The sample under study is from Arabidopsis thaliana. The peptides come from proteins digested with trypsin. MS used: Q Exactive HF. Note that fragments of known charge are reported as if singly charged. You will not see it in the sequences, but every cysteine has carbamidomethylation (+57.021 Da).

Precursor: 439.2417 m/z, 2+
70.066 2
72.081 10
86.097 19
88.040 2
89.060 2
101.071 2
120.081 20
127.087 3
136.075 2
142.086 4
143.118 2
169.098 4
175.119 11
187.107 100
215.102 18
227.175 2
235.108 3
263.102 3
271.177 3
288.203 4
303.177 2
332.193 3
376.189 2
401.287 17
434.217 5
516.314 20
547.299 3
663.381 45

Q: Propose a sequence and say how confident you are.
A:
- DVFDILR, probability 0.99

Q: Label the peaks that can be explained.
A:
72.081: V immonium
86.097: L/I immonium
88.040: a1
120.081: F immonium
175.119: y1
187.107: a2
215.102: b2
227.175: internal IL
235.108: internal FD-CO
263.102: internal FD
271.177: y2-NH3
288.203: y2
332.193: y5^2+
376.189: internal FDI
401.287: y3
516.314: y4
663.381: y5

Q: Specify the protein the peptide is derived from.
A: 4-alpha-glucanotransferase DPE2 (DPE2, Q8RXD9), residues 677 to 683; it is shared, with other genes numbering 4.